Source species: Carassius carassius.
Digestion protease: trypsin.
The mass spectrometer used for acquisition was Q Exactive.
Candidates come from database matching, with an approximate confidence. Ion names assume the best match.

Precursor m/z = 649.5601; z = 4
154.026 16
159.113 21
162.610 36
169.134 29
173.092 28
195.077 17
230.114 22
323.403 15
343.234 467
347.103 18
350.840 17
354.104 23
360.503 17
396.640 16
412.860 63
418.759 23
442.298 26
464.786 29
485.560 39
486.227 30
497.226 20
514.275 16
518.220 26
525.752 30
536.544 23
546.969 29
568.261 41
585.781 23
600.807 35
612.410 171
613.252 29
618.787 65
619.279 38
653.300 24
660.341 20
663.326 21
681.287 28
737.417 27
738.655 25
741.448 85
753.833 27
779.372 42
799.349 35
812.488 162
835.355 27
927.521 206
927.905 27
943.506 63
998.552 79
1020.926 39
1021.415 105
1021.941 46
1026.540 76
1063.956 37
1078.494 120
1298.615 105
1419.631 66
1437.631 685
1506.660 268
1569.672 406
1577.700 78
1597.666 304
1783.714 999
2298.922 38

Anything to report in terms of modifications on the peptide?
Yes. What should be reported: carbamidomethylation on C8 and carbamidomethylation on C14.

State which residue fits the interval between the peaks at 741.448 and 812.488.
For a gap of 71.040, the match is alanine (A), with residue mass 71.037.

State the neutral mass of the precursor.
2594.211 Da = 4 × (m/z − 1.00728).

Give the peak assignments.
b16 1783.714
b13 1437.631
y3 343.234
a14 1569.672
b14 1597.666
y9 927.521
y6 612.410
y8 812.488
b9 1078.494
y7 741.448
y10 998.552
b13-H2O 1419.631
b11++ 618.787
b11+++ 412.860
b10++ 568.261
b19++ 1020.926
b14++ 799.349
b17++ 927.905
y4 442.298
b12-H2O++ 653.300
EGC[Carbamidomethyl] internal 347.103

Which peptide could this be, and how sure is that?
#1 NRRPAEGC[Carbamidomethyl]HGTSNC[Carbamidomethyl]ADAEGLVPVK (near certain)

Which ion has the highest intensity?
m/z 1783.714 is identified as b16, representing the first 16 residues (NRRPAEGCHGTSNCAD), charge 1+.

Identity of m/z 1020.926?
m/z 1020.926, ion b19++, the first 19 residues (NRRPAEGCHGTSNCADAEG), charge 2+.

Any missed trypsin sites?
1, C-terminal to R2.

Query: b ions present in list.
b9, b10, b11, b13, b14, b16, b17 and b19.